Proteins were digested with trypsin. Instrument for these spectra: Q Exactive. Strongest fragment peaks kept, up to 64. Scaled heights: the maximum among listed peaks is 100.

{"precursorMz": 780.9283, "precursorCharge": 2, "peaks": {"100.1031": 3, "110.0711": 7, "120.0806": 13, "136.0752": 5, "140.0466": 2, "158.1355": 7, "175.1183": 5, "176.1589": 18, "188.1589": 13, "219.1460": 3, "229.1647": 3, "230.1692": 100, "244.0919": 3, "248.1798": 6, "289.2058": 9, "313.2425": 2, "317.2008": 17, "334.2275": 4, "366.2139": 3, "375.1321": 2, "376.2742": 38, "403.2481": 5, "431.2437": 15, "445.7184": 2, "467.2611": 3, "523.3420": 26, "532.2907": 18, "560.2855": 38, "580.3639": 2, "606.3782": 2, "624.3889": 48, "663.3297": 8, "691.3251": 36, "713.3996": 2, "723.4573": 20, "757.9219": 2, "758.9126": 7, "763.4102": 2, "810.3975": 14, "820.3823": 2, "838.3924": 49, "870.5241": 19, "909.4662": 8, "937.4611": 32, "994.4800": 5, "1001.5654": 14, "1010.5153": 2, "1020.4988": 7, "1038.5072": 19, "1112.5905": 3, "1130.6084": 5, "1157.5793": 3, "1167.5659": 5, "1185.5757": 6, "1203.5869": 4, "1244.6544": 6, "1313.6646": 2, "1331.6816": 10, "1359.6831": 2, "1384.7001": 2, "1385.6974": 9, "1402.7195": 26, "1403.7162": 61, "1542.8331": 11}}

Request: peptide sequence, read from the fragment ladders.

Neutral mass 1559.842 Da (precursor m/z 780.9283, 2+).

Starting from water plus a proton (19.018), the y series reads from the C-terminus:
y1 376.2742: +357.2564 = K(+229.16)
y2 523.3420: +147.0678 = F
y3 624.3889: +101.0469 = T
y4 723.4573: +99.0684 = V
y5 870.5241: +147.0668 = F
y6 1001.5654: +131.0413 = M
y7 1130.6084: +129.0430 = E
y8 1244.6544: +114.0460 = N
End of the y ladder to MH+: 316.19 = S with the terminal +229.16

b ions, from the N-terminus, starting at a proton (1.007):
b1 317.2008: +316.1935 = S with the terminal +229.16
b2 431.2437: +114.0429 = N
b3 560.2855: +129.0418 = E
b4 691.3251: +131.0396 = M
b5 838.3924: +147.0673 = F
b6 937.4611: +99.0687 = V
b7 1038.5072: +101.0461 = T
b8 1185.5757: +147.0685 = F
Mass difference, last b ion to MH+ minus H2O: 357.26 = K(+229.16)

Matched to [TMT6plex]-SNEMFVTFK[TMT6plex], 1559.842 Da calc.

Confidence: 99%
Annotation:
- 230.1692: tag ion
- 838.3924: b5
- 624.3889: y3
- 376.2742: y1
- 560.2855: b3
- 691.3251: b4
- 937.4611: b6
- 523.3420: y2
- 723.4573: y4
- 870.5241: y5
- 1038.5072: b7
- 532.2907: a3
- 317.2008: b1
- 431.2437: b2
- 1001.5654: y6
- 810.3975: a5
- 120.0806: Imm-F
- 289.2058: a1
- 663.3297: a4
- 909.4662: a6
- 1020.4988: b7-H2O
- 1244.6544: y8
- 1185.5757: b8
- 1130.6084: y7
- 403.2481: a2
- 1167.5659: b8-H2O
- 244.0919: int(NE)
- 1157.5793: a8
- 1112.5905: y7-H2O
- 1010.5153: a7
- 375.1321: int(NEM)
- 606.3782: y3-H2O
- 820.3823: b5-H2O